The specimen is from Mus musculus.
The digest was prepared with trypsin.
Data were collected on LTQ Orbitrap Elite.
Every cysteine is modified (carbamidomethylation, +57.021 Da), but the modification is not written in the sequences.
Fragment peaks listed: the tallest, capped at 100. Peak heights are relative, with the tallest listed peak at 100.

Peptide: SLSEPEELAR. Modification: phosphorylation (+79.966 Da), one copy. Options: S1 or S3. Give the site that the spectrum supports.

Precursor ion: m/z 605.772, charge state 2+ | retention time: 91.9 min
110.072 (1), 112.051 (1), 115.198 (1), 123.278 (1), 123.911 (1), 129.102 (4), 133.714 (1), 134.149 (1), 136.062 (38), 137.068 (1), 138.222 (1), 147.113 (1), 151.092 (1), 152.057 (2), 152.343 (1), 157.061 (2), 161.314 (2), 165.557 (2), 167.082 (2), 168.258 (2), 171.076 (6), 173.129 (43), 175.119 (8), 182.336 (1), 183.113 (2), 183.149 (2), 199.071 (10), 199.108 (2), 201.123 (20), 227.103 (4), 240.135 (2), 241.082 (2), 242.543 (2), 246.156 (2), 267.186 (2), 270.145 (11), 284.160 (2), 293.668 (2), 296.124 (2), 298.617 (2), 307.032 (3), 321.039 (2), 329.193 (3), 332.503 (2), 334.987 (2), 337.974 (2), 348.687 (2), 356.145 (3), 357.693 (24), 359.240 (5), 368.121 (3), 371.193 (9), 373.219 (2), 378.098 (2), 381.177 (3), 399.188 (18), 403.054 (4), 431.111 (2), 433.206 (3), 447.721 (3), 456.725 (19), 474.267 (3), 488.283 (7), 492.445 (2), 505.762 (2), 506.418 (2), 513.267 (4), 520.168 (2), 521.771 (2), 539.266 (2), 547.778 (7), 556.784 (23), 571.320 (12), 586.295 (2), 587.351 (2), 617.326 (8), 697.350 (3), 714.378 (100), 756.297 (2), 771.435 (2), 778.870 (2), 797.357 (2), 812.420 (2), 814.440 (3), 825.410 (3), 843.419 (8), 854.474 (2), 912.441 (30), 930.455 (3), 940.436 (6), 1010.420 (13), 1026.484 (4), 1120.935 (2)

The modification is on S3: SLS[+79.9663]EPEELAR. S3 fits b2 at 201.123 and y8 at 1010.420; the alternative, S1, fails to.

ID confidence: 99%
Annotated peaks:
ion	m/z
y1	175.12
y2	246.16
y3	359.24
y4	488.28
y5	617.33
y6	714.38
y6++	357.69
y7	843.42
y8	1010.42
b2	201.12
b3	368.12
y6-NH3	697.35
y6-H2O++	348.69
y7-H2O	825.41
y8-H3PO4	912.44
y8-H3PO4++	456.73
y9-H3PO4++	513.27
b2-H2O	183.11
b3-H3PO4	270.15
b4-H3PO4	399.19
a2	173.13
parent-H3PO4++	556.78
int EP-CO	199.11
int EP	227.10
int EPE	356.15